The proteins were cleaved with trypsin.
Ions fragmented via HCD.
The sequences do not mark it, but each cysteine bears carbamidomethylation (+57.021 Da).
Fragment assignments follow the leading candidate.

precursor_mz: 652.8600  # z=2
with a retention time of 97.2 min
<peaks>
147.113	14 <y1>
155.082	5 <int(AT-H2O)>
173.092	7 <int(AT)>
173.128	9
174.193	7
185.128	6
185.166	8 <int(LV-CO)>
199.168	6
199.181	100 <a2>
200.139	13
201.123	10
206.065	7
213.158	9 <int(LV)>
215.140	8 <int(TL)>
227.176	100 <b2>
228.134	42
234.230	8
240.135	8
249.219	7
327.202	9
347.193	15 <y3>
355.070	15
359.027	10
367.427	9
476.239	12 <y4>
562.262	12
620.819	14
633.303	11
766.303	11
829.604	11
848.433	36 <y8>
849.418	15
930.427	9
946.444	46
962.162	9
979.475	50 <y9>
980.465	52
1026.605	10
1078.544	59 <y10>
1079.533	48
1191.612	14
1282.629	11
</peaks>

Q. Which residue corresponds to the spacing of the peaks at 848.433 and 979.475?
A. They sit 131.042 apart, and that matches methionine (M) (residue mass 131.040).

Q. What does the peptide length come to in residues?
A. The peptide has 12 residues.

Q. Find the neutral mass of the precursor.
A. That works out to 1303.705 Da: (m/z − 1.00728) × 2.

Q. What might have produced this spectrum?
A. ILVMSATLEAEK - almost certain